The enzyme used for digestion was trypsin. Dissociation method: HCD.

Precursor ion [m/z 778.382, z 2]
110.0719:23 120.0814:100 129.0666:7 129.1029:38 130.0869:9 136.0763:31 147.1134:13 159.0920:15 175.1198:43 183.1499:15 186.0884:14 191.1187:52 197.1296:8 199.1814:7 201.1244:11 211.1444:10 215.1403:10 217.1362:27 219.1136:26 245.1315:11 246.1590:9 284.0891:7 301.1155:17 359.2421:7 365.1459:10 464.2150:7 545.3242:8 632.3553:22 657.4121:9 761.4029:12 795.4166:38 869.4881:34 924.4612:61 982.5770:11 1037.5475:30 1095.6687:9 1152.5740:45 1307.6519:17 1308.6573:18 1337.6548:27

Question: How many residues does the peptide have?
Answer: Length: 13 residues.

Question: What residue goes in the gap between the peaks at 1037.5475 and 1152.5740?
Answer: Observed 115.0265, residue mass 115.0269, matched to aspartate (D).

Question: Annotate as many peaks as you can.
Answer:
175.1198	y1
246.1590	y2
359.2421	y3
545.3242	y4
632.3553	y5
795.4166	y6
924.4612	y7
1037.5475	y8
1152.5740	y9
1337.6548	y11
219.1136	b2
191.1187	a2
186.0884	GQ internal
301.1155	GQD internal
120.0814	Imm-F
136.0763	Imm-Y
159.0920	Imm-W

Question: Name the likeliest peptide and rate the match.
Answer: AFGQDIEYSWLAR
Reliability: 99%
Other possibilities: none